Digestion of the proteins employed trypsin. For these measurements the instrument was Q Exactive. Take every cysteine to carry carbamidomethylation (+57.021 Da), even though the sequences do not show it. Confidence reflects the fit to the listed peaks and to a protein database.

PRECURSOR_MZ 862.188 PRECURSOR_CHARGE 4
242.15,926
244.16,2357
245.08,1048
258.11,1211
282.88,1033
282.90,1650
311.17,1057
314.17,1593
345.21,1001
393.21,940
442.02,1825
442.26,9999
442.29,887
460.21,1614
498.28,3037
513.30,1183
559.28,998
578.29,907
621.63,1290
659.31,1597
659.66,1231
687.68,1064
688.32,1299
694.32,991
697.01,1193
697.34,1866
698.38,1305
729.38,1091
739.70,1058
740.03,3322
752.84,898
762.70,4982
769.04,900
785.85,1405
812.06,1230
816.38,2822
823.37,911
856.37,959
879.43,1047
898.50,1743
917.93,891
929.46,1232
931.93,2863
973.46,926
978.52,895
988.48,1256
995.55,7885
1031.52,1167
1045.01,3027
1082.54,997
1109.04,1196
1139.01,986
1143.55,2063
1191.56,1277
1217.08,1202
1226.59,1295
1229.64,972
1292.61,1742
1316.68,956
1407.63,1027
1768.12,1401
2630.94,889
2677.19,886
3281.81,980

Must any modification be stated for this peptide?
Nope.

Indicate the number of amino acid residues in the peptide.
Length: 31 residues.

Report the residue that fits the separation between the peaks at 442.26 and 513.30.
Subtraction gives 71.04, which matches the residue mass of alanine (A) (71.04).

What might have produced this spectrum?
RSSEVEQLSQSEDHLHLLQSFPSLNAAPPTK (99%)

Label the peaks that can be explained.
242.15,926 int QL
244.16,2357 ?
245.08,1048 int ED
258.11,1211 int EQ
282.88,1033 ?
282.90,1650 ?
311.17,1057 ?
314.17,1593 ?
345.21,1001 y3
393.21,940 ?
442.02,1825 ?
442.26,9999 y4
442.29,887 ?
460.21,1614 b4
498.28,3037 y10++
513.30,1183 y5
559.28,998 b5
578.29,907 ?
621.63,1290 b16+++
659.31,1597 b17+++
659.66,1231 ?
687.68,1064 ?
688.32,1299 b6
694.32,991 ?
697.01,1193 b18+++
697.34,1866 b18+++ isotope
698.38,1305 y7
729.38,1091 ?
739.70,1058 b19+++
740.03,3322 ?
752.84,898 ?
762.70,4982 ?
769.04,900 ?
785.85,1405 ?
812.06,1230 ?
816.38,2822 b7
823.37,911 ?
856.37,959 ?
879.43,1047 ?
898.50,1743 y9
917.93,891 ?
929.46,1232 b8
931.93,2863 b16++
973.46,926 ?
978.52,895 y10-NH3
988.48,1256 b17++
995.55,7885 y10
1031.52,1167 ?
1045.01,3027 b18++
1082.54,997 ?
1109.04,1196 b19++
1139.01,986 ?
1143.55,2063 b20-H2O++
1191.56,1277 ?
1217.08,1202 b21-H2O++
1226.59,1295 ?
1229.64,972 y12
1292.61,1742 ?
1316.68,956 ?
1407.63,1027 ?
1768.12,1401 ?
2630.94,889 ?
2677.19,886 ?
3281.81,980 ?

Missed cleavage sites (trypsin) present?
1 left uncut: after R1.

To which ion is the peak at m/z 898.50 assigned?
At m/z 898.50: y9, corresponding to the last 9 residues (SLNAAPPTK), charge 1+.

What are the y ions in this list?
y3, y4, y5, y7, y9, y10 and y12.

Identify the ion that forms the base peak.
m/z 442.26 is labelled y4, which refers to the last 4 residues (PPTK), charge 1+.